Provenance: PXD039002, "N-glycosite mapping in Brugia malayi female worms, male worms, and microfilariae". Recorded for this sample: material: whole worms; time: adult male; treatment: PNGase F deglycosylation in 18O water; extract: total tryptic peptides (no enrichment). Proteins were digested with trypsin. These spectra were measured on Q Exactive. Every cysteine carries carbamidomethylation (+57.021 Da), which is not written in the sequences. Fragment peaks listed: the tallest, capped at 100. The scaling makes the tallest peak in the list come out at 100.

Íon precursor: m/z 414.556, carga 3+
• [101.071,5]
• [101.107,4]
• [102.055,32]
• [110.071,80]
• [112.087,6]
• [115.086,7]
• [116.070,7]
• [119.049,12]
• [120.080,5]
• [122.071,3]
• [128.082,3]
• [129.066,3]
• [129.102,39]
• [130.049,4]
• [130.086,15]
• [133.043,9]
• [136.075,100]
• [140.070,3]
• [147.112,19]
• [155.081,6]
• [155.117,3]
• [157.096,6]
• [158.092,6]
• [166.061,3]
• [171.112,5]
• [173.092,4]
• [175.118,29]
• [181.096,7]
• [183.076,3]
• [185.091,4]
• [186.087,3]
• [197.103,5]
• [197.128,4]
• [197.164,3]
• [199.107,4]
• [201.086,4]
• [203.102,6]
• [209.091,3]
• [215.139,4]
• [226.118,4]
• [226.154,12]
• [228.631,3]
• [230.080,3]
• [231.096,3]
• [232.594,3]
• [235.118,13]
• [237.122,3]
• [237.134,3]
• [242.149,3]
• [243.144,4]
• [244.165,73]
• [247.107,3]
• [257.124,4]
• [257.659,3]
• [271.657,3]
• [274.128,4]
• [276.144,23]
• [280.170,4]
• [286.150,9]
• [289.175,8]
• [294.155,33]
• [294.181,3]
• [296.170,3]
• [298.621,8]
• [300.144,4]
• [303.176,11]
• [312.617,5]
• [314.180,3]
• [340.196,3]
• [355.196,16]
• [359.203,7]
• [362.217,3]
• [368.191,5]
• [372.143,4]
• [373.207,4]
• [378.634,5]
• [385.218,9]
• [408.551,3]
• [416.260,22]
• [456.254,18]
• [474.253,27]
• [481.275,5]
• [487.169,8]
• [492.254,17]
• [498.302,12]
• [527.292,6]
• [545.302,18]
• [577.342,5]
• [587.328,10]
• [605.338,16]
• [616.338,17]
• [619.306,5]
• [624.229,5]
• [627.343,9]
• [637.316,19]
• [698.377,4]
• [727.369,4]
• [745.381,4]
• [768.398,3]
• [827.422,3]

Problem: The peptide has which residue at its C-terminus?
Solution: The residue is lysine (K).

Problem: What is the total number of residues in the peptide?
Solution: Its length is 11 residues.

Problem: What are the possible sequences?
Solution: GVHPTLYTEPK
Certainty: 0.99

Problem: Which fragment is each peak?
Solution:
101.11,immonium K
102.06,immonium E
110.07,immonium H
129.10,a2
130.09,y1-NH3
136.08,immonium Y
147.11,y1
157.10,b2
171.11,internal-PT-CO
181.10,internal-PT-H2O
197.13,internal-TL-H2O
199.11,internal-PT
203.10,internal-TE-CO
215.14,internal-TL
226.15,y2-H2O
231.10,internal-TE
235.12,internal-HP
237.13,internal-VH
244.17,y2
276.14,b3-H2O
294.16,b3
303.18,b6++
355.20,y3-H2O
373.21,y3
408.55,p-H2O+++
474.25,y4
492.25,b5
577.34,a6
587.33,b6-H2O
605.34,b6
619.31,y5-H2O
637.32,y5
768.40,b7
Another precursor seems to contribute: KNAALEAELQR (3+), giving y1 175.12, b2 243.14, b3 314.18, b4 385.22, y3 416.26, b5 498.30, y4 545.30, y5 616.34, b6 627.34, b7 698.38, y6 745.38, b8 827.42